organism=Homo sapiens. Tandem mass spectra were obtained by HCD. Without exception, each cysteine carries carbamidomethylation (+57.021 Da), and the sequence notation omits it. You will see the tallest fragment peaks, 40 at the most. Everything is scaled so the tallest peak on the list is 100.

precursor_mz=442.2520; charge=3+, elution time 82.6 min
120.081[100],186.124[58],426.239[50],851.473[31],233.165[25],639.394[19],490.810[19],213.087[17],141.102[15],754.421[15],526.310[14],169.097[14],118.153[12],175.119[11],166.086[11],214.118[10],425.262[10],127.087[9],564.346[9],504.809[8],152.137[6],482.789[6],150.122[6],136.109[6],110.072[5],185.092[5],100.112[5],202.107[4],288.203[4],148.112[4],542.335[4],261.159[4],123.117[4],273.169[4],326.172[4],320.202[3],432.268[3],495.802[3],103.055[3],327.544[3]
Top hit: NVFLPDITHLR
Confidence: very strong
Mods: none
Molecular formula: C61H97N17O16
Intensity explained: 71%
From protein: Krueppel-like factor 5 (KLF5, Q13887)
Organism: Homo sapiens
What each peak is: {"120.081": "Imm-F", "186.124": "a2", "426.239": "y7++", "851.473": "y7", "233.165": "int FL-CO", "639.394": "y5", "213.087": "int PD", "754.421": "y6", "526.310": "y4", "175.119": "y1", "214.118": "b2", "425.262": "y3", "110.072": "Imm-H", "185.092": "int PD-CO", "288.203": "y2", "261.159": "int FL", "326.172": "int LPD", "320.202": "y5++"}